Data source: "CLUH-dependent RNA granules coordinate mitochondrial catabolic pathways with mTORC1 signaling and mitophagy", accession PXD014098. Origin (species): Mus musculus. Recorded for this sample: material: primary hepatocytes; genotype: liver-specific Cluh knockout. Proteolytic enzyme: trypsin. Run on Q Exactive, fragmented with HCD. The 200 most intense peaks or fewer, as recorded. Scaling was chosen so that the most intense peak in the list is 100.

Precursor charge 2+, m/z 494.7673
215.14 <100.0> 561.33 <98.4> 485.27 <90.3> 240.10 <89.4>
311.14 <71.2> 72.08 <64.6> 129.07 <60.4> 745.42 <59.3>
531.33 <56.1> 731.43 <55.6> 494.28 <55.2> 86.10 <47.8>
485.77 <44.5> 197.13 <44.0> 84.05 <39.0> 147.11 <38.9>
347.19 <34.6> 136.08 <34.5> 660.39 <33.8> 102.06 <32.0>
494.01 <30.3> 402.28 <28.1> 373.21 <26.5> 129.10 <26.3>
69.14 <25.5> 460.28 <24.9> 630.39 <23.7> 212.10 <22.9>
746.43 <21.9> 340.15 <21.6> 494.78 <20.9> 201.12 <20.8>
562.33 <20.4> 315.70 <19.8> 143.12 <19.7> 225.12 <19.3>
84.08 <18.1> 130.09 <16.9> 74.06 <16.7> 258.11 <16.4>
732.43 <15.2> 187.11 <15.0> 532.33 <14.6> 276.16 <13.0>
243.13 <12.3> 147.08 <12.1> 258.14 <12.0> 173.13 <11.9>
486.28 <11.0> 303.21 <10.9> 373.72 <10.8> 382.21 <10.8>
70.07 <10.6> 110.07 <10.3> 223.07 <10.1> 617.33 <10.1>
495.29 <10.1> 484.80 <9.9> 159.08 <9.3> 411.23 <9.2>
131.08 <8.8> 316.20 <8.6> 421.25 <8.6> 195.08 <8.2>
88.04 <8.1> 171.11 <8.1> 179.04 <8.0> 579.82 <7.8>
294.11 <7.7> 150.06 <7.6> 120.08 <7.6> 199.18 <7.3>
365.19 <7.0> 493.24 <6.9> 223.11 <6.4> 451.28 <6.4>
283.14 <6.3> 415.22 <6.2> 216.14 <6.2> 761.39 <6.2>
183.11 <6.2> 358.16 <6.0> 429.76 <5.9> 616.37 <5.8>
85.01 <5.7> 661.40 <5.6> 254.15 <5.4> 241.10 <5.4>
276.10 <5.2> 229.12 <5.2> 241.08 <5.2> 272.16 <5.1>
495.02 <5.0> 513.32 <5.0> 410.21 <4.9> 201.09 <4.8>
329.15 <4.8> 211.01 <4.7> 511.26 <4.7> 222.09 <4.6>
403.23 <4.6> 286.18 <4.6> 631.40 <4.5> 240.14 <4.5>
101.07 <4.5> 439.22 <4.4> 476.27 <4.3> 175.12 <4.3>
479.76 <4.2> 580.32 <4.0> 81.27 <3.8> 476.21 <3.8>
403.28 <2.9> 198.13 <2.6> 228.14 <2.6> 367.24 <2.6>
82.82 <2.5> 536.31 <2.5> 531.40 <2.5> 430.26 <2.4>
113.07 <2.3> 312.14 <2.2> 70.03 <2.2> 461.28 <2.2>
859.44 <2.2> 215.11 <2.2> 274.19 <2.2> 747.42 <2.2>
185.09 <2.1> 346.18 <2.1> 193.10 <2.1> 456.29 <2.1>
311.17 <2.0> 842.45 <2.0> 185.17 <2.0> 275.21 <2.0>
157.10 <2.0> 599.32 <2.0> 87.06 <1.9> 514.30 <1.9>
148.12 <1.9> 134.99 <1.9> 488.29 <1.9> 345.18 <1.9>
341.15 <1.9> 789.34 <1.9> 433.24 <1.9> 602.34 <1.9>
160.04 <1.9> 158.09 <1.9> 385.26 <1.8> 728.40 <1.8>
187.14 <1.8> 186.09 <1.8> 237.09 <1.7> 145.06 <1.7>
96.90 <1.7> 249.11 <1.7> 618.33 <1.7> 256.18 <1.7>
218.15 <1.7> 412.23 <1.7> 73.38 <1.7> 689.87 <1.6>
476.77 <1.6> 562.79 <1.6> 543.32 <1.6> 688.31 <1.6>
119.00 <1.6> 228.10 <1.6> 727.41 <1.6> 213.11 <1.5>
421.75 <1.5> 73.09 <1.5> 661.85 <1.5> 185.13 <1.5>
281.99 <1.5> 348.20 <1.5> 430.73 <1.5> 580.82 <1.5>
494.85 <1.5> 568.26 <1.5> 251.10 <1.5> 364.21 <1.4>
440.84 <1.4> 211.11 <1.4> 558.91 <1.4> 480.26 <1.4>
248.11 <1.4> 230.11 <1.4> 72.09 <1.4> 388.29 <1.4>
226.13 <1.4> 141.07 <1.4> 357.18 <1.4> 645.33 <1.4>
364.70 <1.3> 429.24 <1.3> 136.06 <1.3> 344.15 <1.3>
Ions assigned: y1 +K = 147.11, y2 +Q[+0.9840] = 276.16, y3 +A = 347.19, y4 +L = 460.28, y5 +T = 561.33, y6 +V = 660.39, y7 +A = 731.43, b2 +EQ = 258.11, b3 +A = 329.15, y1-H2O = 129.10, y1-NH3 = 130.09, y2-H2O = 258.14, y5-H2O²⁺ = 272.16, b2-H2O = 240.10, b2-NH3 = 241.08, b3-H2O = 311.14, b4-H2O = 410.21, b5-H2O = 511.26, a1 = 102.06, a2 = 230.11, imm V = 72.08, imm T = 74.06, imm E-H2O = 84.05, imm K-NH3 = 84.08, imm L/I = 86.10, imm Q = 101.07, imm V M+1 = 73.09, y1 M+1 = 148.12, b2-H2O M+1 = 241.10, b3-H2O M+1 = 312.14, y3 M+1 = 348.20, y4 M+1 = 461.28, y5 M+1 = 562.33, y6 M+1 = 661.40, y7 M+1 = 732.43
Top hit: EQAVTLAQ[+0.9840]K (near certain)
Modifications: deamidation on Q8 | Formula: C42H73N11O16 | Precursor error: -3.7 ppm | Share of listed intensity explained: 37% | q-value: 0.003 | Protein: Succinate--CoA ligase [ADP-forming] subunit beta, mitochondrial (Sucla2, Q9Z2I9) | Position in protein: 217-225